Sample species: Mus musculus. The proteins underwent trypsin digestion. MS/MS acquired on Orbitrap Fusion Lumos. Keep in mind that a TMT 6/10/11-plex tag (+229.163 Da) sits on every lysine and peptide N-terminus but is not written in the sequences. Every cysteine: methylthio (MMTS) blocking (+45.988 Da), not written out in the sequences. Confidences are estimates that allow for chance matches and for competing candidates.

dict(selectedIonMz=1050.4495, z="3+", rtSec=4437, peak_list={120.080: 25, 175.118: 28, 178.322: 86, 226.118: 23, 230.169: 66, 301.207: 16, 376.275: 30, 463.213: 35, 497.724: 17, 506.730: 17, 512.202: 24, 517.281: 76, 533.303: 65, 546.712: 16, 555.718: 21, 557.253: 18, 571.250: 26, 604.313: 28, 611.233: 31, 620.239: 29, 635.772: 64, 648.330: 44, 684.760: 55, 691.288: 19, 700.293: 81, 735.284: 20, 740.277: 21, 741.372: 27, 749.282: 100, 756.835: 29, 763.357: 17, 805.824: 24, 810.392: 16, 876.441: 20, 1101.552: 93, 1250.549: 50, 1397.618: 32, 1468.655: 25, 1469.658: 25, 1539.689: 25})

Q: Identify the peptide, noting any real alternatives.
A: ATDSHS[+79.9663]DSEEELAAFCPQLDDSTVAR, 98%

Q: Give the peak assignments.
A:
749.282 → b11++
1101.552 → y10+
700.293 → b11-H3PO4++
517.281 → b3+
230.169 → tag ion
533.303 → y5+
635.772 → b10-H3PO4++
684.760 → b10++
1250.549 → y11+
648.330 → y6+
463.213 → b7-H3PO4++
1397.618 → y12+
611.233 → b9-H2O++
620.239 → b9++
756.835 → b12-H3PO4++
604.313 → b4+
175.118 → y1+
741.372 → b5+
571.250 → b9-H3PO4++
1539.689 → y14+
120.080 → immonium F
1469.658 → y13+ isotope
1468.655 → y13+
512.202 → b7++
805.824 → b12++
226.118 → int. PQ
555.718 → b8++
740.277 → b11-H2O++
876.441 → y8+
763.357 → y7+
506.730 → b8-H3PO4++
546.712 → b8-H2O++
301.207 → b1+
810.392 → b6-H3PO4+